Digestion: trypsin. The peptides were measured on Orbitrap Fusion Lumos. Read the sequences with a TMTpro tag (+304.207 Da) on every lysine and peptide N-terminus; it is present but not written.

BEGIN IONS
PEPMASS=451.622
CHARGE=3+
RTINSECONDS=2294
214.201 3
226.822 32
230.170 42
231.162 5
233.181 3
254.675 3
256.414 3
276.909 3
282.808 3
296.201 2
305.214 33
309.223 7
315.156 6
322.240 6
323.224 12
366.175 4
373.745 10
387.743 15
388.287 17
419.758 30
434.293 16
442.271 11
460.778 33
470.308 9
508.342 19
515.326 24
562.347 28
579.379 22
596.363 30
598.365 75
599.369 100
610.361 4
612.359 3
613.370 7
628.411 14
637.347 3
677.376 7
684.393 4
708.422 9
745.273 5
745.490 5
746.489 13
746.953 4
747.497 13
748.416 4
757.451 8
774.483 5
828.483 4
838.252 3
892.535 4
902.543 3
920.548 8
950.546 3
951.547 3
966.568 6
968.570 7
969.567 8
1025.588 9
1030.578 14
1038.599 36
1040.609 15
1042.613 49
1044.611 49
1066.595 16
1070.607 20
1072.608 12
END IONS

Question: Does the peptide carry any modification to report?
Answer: No, none.

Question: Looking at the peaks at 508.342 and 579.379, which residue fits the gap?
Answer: Difference 71.037, in line with alanine (A) (residue mass 71.037).

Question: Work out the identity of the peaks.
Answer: b1++ (231.162), y2++ (254.675), intact tag (305.214), b3++ (323.224), b4++ (387.743), y1-NH3 (434.293), y2 (508.342), b2-NH3 (515.326), y3-NH3 (562.347), y3 (579.379), b3-NH3 (628.411), y4 (708.422), a4 (746.489), b4-NH3 (757.451), b4 (774.483), b5-NH3 (828.483), y6 (892.535), b6 (902.543)

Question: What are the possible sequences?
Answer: {"RALEAGK": "95%"}

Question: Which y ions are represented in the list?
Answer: y2, y3, y4 and y6.

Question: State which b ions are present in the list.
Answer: b1, b3, b4 and b6.

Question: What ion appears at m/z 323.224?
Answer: The signal at m/z 323.224 corresponds to b3++, namely the first 3 residues (RAL), charge 2+.